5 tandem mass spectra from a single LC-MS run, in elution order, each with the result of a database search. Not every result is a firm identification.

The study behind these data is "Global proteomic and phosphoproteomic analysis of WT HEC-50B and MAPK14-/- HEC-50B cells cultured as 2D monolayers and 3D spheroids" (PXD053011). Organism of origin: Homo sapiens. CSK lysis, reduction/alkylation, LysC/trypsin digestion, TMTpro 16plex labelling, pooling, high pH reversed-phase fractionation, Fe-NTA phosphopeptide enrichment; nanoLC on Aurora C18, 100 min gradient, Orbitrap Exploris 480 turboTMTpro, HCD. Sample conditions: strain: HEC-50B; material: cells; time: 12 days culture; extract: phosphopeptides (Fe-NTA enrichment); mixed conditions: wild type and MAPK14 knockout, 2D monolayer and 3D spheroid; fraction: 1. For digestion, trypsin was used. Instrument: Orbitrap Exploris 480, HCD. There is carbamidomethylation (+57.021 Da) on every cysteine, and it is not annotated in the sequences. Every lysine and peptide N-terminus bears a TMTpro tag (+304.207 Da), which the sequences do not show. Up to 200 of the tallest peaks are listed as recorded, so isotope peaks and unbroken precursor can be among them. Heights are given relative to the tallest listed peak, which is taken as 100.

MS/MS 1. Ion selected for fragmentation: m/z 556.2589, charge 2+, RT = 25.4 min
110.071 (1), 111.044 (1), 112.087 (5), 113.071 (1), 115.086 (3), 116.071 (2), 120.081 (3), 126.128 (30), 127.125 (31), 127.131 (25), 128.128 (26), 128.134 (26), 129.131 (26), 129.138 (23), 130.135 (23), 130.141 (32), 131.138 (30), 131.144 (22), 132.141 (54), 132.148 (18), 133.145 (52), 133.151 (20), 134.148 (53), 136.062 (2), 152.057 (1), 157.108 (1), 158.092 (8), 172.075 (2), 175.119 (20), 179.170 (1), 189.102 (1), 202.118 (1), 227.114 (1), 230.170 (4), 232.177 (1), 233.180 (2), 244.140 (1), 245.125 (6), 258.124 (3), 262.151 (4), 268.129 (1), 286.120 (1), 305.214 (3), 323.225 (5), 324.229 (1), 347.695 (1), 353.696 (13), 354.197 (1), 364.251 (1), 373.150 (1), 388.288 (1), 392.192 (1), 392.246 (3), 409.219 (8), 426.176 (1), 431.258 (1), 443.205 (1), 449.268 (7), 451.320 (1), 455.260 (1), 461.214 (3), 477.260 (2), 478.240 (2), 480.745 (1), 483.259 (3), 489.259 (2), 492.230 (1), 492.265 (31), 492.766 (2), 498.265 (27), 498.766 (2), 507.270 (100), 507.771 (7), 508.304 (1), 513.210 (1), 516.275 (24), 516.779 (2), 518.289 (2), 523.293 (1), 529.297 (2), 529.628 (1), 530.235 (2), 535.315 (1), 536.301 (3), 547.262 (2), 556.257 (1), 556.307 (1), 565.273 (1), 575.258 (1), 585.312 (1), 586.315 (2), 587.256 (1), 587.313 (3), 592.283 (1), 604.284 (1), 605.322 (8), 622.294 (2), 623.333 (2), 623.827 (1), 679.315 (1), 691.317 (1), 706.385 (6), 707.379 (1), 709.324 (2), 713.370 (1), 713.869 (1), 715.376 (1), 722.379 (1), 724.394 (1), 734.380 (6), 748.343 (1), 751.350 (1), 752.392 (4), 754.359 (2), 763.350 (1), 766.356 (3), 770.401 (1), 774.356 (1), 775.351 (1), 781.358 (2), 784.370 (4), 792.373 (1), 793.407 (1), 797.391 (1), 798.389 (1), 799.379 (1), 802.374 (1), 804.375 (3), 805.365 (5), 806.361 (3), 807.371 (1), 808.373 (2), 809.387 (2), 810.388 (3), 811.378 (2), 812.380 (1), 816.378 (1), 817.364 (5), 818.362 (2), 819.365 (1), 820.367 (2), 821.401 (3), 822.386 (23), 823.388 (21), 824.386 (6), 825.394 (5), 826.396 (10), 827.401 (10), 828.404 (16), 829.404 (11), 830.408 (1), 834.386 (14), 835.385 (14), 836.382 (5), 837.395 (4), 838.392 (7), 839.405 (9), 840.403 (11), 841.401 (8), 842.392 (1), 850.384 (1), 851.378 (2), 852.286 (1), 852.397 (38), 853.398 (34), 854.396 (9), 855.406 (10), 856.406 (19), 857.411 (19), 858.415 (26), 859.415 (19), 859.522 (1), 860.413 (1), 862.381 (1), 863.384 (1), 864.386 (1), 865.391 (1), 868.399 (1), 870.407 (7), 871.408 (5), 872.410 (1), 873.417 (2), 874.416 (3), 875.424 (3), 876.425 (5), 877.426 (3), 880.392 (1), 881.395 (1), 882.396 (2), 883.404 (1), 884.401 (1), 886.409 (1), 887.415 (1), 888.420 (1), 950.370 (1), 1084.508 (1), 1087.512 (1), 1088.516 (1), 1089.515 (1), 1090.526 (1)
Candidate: SGSS(+79.97)FSR (95%)
Annotated peaks: precursor-H3PO4(2+) (507.270), reporter ion (132.141), reporter ion (134.148), reporter ion (133.145), reporter ion (130.141), reporter ion (127.125), reporter ion (126.128), reporter ion (131.138), reporter ion (128.134), reporter ion (129.131), reporter ion (128.128), reporter ion (127.131), reporter ion (129.138), reporter ion (130.135), reporter ion (131.144), reporter ion (133.151), y1 (175.119), reporter ion (132.148), b4-H3PO4 (605.322), y3 (409.219), y1-NH3 (158.092), precursor-H3PO4(2+) 13C (507.771), b2 (449.268), y2-NH3 (245.125), immonium R-NH3 (112.087), y2 (262.151), b5-H3PO4 (752.392), b1 (392.246), immonium F (120.081), b3 (536.301), whole tag (305.214), y6-H3PO4 (622.294), b3-H2O (518.289), y4-H3PO4 (478.240), a3 (508.304), precursor(2+) (556.257), y1-H2O (157.108), a1 (364.251), y5-H3PO4 (565.273), y3-NH3 (392.192), y2-H2O (244.140), b2-H2O (431.258)

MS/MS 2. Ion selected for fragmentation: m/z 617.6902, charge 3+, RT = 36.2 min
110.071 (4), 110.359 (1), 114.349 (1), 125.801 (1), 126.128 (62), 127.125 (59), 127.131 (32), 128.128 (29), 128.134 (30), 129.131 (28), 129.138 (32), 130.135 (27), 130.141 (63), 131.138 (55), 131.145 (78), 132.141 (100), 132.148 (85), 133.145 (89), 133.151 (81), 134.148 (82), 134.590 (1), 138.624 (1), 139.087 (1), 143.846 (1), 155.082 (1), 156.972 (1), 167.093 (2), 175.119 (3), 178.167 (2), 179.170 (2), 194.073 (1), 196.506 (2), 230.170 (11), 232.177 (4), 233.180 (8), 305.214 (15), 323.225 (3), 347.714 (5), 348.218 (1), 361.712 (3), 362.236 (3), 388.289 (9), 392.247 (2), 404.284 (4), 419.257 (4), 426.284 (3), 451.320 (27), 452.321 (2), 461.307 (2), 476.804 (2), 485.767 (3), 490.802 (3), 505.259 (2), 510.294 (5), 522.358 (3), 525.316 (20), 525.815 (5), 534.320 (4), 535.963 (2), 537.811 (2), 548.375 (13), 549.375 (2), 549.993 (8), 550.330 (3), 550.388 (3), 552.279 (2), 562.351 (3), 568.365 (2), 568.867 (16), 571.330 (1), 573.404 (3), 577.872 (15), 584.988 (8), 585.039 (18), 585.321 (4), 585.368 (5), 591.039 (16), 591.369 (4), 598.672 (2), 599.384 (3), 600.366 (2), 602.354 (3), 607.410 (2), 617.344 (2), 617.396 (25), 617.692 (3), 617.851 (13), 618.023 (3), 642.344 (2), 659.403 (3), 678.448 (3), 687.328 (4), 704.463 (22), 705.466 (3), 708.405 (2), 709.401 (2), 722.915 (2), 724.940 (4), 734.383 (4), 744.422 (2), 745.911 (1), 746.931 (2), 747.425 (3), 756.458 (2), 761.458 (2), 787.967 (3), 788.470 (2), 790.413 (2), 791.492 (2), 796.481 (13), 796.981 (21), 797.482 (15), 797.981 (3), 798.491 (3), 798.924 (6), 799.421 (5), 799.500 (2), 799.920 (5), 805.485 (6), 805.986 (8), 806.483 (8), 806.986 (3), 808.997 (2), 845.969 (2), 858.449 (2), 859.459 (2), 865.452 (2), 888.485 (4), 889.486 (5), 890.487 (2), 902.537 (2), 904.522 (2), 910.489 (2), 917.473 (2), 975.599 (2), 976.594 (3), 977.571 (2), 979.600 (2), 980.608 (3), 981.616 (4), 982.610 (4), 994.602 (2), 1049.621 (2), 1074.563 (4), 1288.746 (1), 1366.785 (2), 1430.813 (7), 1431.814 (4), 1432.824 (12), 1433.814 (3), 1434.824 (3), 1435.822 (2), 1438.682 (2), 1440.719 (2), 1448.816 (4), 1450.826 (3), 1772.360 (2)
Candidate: NKES(+79.97)PGVK (99%)
Annotated peaks: reporter ion (132.141), reporter ion (133.145), reporter ion (132.148), reporter ion (134.148), reporter ion (133.151), reporter ion (131.145), reporter ion (130.141), reporter ion (126.128), reporter ion (127.125), reporter ion (131.138), reporter ion (127.131), reporter ion (129.138), reporter ion (128.134), reporter ion (128.128), reporter ion (129.131), reporter ion (130.135), y1 (451.320), y4 (704.463), b4-H3PO4(2+) (525.316), whole tag (305.214), b4-H3PO4(2+) 13C (525.815), b1 (419.257), b6-H3PO4(2+) (602.354), b3(2+) (490.802), y4 13C (705.466), b2(2+) (426.284), b3 (980.608), precursor(3+) (617.692), y2 (550.388), precursor(3+) 13C (618.023), b4-H3PO4 (1049.621), y3 (607.410), y1 13C (452.321)

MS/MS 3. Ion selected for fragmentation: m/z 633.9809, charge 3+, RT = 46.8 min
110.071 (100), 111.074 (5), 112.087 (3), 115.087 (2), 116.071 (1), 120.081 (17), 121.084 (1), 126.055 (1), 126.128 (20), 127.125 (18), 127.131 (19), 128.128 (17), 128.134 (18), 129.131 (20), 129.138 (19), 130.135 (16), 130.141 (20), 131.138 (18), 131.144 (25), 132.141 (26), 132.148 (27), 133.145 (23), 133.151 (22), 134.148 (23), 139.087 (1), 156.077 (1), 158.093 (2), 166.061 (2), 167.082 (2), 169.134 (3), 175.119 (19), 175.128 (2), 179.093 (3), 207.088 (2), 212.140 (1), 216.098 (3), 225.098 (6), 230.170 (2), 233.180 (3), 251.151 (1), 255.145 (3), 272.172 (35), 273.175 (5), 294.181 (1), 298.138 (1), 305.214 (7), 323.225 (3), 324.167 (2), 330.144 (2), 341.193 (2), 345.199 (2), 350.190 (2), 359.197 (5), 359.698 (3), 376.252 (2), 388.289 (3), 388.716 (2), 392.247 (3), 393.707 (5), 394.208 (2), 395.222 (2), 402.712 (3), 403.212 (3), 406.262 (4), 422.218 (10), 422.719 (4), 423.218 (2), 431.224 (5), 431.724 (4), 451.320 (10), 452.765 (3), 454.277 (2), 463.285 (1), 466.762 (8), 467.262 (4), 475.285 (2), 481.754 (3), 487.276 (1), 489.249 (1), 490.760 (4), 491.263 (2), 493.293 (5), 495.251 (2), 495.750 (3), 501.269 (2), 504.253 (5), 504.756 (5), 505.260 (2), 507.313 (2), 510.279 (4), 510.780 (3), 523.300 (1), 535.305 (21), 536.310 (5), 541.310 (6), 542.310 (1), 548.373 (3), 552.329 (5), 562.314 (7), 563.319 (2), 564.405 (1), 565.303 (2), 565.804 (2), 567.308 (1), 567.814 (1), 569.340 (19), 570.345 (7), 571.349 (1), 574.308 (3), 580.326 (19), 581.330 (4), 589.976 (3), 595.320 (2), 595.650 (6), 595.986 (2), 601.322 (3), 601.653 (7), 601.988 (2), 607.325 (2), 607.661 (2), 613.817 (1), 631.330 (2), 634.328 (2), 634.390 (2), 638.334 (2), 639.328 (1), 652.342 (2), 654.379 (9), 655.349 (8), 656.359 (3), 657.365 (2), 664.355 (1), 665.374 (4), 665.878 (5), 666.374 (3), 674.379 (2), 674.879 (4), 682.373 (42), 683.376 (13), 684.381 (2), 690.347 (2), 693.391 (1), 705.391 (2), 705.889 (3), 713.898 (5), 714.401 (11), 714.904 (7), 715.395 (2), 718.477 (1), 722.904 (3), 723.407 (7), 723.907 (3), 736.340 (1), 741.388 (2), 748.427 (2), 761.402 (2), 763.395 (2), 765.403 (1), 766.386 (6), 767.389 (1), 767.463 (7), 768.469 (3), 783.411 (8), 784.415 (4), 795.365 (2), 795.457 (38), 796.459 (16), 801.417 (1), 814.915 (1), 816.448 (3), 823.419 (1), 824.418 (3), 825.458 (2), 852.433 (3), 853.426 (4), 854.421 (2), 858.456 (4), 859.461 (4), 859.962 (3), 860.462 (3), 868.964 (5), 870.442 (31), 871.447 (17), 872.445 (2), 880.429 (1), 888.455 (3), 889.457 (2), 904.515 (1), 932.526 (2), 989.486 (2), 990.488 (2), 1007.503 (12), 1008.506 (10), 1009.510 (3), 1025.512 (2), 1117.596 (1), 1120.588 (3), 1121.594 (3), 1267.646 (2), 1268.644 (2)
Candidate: TEFLHSQNSLS(+79.97)PR (85%) / TEFLHSQNS(+79.97)LSPR (10%)
Annotated peaks, assuming the first: immonium H (110.071), b3 (682.373), b4 (795.457), y2 (272.172), y8-H3PO4 (870.442), reporter ion (132.148), reporter ion (132.141), reporter ion (131.144), reporter ion (133.145), reporter ion (134.148), reporter ion (133.151), b2 (535.305), reporter ion (129.131), reporter ion (126.128), reporter ion (130.141), reporter ion (127.131), y1 (175.119), reporter ion (129.138), reporter ion (127.125), reporter ion (131.138), reporter ion (128.134), y8-H3PO4 13C (871.447), immonium F (120.081), reporter ion (128.128), b4 13C (796.459), reporter ion (130.135), b3 13C (683.376), y9-H3PO4 (1007.503), y9-H3PO4 13C (1008.506), a3 (654.379), y7-H3PO4 (783.411), y6-H3PO4 (655.349), b5(2+) (466.762), whole tag (305.214), a4 (767.463), HS internal (225.098), y5-H3PO4 (541.310), immonium H 13C (111.074), y9-H3PO4(2+) (504.253), y9-H3PO4(2+) 13C (504.756), y2 13C (273.175), b2 13C (536.310), b1 (406.262), y7-H3PO4 13C (784.415), b5(2+) 13C (467.262), b6(2+) (510.279), immonium R-NH3 (112.087), y10-H3PO4 (1120.588), precursor-H3PO4(3+) (601.322), b6(2+) 13C (510.780), a4 13C (768.469), SQ internal (216.098), y10-H3PO4 13C (1121.594), y9-H3PO4 13C2 (1009.510), y2-NH3 (255.145), b7(2+) (574.308), y4-H3PO4 (454.277), b6-H2O(2+) (501.269), b7-H2O(2+) (565.303), b8(2+) (631.330), y3-H3PO4 (341.193), y11-H3PO4 13C (1268.644), y9-H3PO4(2+) 13C2 (505.260), a2 (507.313), y1-NH3 (158.093), HS-H2O internal (207.088), b3 13C2 (684.381), y8-H3PO4 13C2 (872.445), y11-H3PO4 (1267.646), b7-H2O(2+) 13C (565.804), LH internal (251.151), y5-H3PO4 13C (542.310), immonium F 13C (121.084)

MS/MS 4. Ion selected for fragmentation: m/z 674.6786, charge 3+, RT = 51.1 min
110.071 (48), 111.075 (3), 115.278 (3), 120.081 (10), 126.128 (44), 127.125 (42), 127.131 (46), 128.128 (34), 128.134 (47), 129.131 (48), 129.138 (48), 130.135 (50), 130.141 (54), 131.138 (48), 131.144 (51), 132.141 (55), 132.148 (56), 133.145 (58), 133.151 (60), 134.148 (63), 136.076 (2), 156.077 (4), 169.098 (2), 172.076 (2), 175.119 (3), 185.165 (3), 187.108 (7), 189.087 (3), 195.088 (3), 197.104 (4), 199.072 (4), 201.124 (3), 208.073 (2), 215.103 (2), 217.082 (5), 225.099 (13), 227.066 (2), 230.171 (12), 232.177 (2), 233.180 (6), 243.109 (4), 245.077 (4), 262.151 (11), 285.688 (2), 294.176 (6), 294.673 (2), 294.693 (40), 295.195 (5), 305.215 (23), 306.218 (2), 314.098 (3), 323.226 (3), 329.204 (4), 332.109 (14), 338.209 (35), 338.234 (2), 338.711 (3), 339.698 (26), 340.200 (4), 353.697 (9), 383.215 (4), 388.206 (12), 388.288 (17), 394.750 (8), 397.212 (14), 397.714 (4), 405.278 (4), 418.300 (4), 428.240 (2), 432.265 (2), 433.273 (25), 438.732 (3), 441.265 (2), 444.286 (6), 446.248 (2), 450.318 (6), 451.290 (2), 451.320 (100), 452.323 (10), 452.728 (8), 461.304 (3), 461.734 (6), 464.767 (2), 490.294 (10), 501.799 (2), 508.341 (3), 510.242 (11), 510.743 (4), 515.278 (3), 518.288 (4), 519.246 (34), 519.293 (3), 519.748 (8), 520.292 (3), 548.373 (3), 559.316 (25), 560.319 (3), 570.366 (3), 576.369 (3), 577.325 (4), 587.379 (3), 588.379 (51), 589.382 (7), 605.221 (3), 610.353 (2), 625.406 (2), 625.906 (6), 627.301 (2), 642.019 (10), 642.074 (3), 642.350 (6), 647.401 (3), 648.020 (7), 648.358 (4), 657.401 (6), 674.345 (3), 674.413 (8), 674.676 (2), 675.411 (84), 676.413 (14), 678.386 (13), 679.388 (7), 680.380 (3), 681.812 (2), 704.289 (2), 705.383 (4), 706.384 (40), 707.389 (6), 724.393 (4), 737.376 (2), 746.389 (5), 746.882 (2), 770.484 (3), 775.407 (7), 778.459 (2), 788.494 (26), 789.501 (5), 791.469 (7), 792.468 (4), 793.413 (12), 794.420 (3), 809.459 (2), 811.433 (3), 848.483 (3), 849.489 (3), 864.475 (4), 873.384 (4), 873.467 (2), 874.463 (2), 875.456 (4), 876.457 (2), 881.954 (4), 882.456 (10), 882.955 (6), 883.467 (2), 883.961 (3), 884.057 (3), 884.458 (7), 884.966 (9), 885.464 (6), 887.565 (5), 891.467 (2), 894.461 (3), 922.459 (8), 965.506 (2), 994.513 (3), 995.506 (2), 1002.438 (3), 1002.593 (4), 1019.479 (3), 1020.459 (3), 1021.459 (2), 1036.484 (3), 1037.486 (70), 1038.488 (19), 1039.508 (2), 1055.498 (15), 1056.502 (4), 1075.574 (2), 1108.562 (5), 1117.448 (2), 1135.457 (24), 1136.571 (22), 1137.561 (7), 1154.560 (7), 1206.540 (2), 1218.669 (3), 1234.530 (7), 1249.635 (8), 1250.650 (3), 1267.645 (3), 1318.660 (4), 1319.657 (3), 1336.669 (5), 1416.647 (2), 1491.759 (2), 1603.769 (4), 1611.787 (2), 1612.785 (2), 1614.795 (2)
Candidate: QGS(+79.97)FSEDVISHK (65%) / QGSFS(+79.97)EDVISHK (35%)
Annotated peaks, assuming the first: y1 (451.320), b7-H3PO4 (1037.486), reporter ion (134.148), reporter ion (133.151), reporter ion (133.145), reporter ion (132.148), reporter ion (132.141), reporter ion (130.141), reporter ion (131.144), y2 (588.379), reporter ion (130.135), reporter ion (129.138), reporter ion (129.131), reporter ion (131.138), immonium H (110.071), reporter ion (128.134), reporter ion (127.131), reporter ion (126.128), reporter ion (127.125), y2(2+) (294.693), b4-H3PO4 (706.384), y3(2+) (338.209), reporter ion (128.128), y4 (788.494), b1 (433.273), b3-H3PO4 (559.316), b7 (1135.457), whole tag (305.215), b7-H3PO4 13C (1038.488), SED internal (332.109), SH internal (225.099), b5-H3PO4 (793.413), y1 13C (452.323), b2 (490.294), precursor-H3PO4(3+) (642.019), immonium F (120.081), y4(2+) (394.750), b9-H3PO4 (1249.635), b6-H3PO4 (922.459), b8 (1234.530), y2 13C (589.382), DV-CO internal (187.108), y3-H2O (657.401), y5(2+) (444.286), b4-H3PO4 13C (707.389), precursor-H3PO4(3+) 13C (642.350), y2(2+) 13C (295.195), y11-H3PO4(2+) (746.389), y4 13C (789.501), SE internal (217.082), b10-H3PO4 (1336.669), y5 (887.565), y6 (1002.593), SH-CO internal (197.104), b5-H2O (873.384), SE-H2O internal (199.072), y3-H2O(2+) (329.204), a1 (405.278), ED internal (245.077), y8 (1218.669), y3(2+) 13C (338.711), y2-H2O (570.366), b3-H3PO4 13C (560.319), b5-H3PO4 13C (794.420), SE-CO internal (189.087), immonium H 13C (111.075), SED-H2O internal (314.098), y4-H2O (770.484), IS internal (201.124), ED-H2O internal (227.066), y6(2+) (501.799), b7-H2O (1117.448), DV internal (215.103), a8 (1206.540), whole tag 13C (306.218), precursor(3+) (674.676), b10-H2O (1416.647)

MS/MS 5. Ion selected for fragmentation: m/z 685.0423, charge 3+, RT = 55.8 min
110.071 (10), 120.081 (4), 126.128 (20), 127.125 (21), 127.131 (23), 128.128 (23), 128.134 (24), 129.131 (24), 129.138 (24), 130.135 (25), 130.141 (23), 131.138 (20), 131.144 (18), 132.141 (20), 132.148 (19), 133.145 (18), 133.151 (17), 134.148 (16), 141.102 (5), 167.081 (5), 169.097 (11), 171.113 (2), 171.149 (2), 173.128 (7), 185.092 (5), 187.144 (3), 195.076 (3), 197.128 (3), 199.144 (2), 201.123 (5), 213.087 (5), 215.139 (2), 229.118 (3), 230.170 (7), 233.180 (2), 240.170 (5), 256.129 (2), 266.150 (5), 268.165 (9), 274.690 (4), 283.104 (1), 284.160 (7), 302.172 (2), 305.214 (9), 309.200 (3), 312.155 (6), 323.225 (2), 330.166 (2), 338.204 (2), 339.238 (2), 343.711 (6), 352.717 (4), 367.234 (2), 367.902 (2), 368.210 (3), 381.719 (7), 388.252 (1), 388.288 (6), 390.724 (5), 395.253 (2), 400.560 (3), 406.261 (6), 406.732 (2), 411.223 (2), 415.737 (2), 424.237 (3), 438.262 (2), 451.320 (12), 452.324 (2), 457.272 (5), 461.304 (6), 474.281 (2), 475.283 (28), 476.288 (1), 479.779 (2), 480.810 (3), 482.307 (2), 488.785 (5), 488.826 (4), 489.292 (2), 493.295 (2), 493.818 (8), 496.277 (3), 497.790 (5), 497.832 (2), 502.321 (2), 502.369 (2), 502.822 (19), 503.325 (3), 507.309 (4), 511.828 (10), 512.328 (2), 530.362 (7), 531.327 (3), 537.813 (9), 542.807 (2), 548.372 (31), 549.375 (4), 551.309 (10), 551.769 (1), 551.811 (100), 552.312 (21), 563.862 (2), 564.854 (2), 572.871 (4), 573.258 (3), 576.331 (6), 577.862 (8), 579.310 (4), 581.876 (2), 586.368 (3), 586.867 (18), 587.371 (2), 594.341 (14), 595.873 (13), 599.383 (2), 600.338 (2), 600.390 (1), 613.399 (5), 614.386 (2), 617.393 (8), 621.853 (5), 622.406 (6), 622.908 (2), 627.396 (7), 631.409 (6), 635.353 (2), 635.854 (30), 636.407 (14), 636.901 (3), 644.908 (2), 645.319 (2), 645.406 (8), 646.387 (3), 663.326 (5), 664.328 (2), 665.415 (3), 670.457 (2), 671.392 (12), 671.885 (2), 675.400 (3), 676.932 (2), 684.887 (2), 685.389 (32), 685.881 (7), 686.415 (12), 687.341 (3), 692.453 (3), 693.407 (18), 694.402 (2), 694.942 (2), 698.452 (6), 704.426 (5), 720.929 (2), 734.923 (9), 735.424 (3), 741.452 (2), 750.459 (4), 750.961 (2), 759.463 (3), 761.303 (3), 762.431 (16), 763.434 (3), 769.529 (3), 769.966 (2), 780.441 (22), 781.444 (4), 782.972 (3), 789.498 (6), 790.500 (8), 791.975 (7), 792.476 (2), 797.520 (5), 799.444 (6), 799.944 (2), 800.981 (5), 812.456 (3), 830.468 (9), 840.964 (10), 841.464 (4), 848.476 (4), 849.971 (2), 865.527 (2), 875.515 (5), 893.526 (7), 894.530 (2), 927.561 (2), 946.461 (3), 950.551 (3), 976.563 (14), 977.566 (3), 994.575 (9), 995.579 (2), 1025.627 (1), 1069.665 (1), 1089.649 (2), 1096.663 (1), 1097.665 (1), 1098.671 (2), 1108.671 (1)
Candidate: TTSVSLTIGSSS(+79.97)PK (98%)
Annotated peaks: y2 (548.372), reporter ion (130.135), reporter ion (128.134), reporter ion (129.138), reporter ion (129.131), reporter ion (127.131), reporter ion (130.141), reporter ion (128.128), b5 (780.441), reporter ion (127.125), reporter ion (132.141), reporter ion (131.138), reporter ion (126.128), reporter ion (132.148), reporter ion (131.144), reporter ion (133.145), b4 (693.407), reporter ion (133.151), reporter ion (134.148), b5-H2O (762.431), b3 (594.341), b7-H2O (976.563), y1 (451.320), b7 (994.575), whole tag (305.214), y3-H3PO4 (617.393), y2-H2O (530.362), b6 (893.526), SLT-H2O internal (284.160), b1 (406.261), b3-H2O (576.331), b6-H2O (875.515), y4-H3PO4 (704.426), y2(2+) (274.690), b2 (507.309), b5 13C (781.444), y6-H3PO4 (848.476), y4-H3PO4(2+) (352.717), y2 13C (549.375), b4-H2O (675.400), a4 (665.415), y3-H3PO4(2+) (309.200), b7-H2O 13C (977.566), b5-H2O 13C (763.434), y6 (946.461), SLT internal (302.172), a6 (865.527), b7 13C (995.579), y1 13C (452.324), b6 13C (894.530), b8-H2O (1089.649)